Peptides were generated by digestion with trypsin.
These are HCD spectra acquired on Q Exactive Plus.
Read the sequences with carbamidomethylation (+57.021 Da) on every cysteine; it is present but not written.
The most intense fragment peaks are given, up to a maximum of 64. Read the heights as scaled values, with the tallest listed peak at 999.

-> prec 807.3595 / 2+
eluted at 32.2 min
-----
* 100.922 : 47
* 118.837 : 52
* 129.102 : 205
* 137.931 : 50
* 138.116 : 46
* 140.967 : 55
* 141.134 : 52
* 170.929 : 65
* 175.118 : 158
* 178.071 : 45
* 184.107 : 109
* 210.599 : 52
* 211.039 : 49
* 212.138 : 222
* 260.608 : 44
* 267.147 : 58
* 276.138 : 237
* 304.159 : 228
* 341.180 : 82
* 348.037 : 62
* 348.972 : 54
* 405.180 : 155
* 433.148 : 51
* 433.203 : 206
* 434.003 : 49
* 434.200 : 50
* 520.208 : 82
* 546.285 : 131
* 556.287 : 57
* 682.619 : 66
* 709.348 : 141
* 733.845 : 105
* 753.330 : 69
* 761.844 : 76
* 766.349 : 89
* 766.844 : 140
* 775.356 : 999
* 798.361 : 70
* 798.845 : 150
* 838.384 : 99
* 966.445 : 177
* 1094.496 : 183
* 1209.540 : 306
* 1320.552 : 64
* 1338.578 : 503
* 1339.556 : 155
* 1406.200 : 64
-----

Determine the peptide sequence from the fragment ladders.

The neutral mass of the precursor (m/z 807.3595, 2+) is 1612.704 Da.

y-ion series, C-terminus onward, starting at 19.018 (water plus a proton):
y1 175.118: +156.100 = R
y2 304.159: +129.041 = E
y3 433.203: +129.044 = E
y4 546.285: +113.082 = L/I
y5 709.348: +163.063 = Y
y6 838.384: +129.036 = E
y7 966.445: +128.061 = Q
y8 1094.496: +128.051 = Q
y9 1209.540: +115.044 = D
y10 1338.578: +129.038 = E
Subtract the last y ion from the whole peptide (MH+): 275.13 = perhaps F + Q, or K + M(+15.99) (order unknown)

b fragments, read from the N-terminus, starting with one proton (1.007):
b2 276.138: +275.131 = perhaps F + Q, or K + M(+15.99) (order unknown)
b3 405.180: +129.042 = E
b4 520.208: +115.028 = D

The steps fix [275.131 Da]EDQQEYLEER, where a mass stands for residues that they leave open. Each L may be isoleucine.

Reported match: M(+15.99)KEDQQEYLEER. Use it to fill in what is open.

275.131 Da is M(+15.99)K, whose residues add up to 275.130.
Total: 1612.704 Da calculated, 1612.704 Da from the precursor.

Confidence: 0.99
Annotated peaks: 175.118 y1 | 212.138 b2-CH4SO | 276.138 b2 | 304.159 y2 | 341.180 b3-CH4SO | 405.180 b3 | 433.203 y3 | 520.208 b4 | 546.285 y4 | 709.348 y5 | 733.845 y11++ | 775.356 p-CH4SO++ | 798.361 p-H2O++ | 798.845 p-NH3++ | 838.384 y6 | 966.445 y7 | 1094.496 y8 | 1209.540 y9 | 1320.552 y10-H2O | 1338.578 y10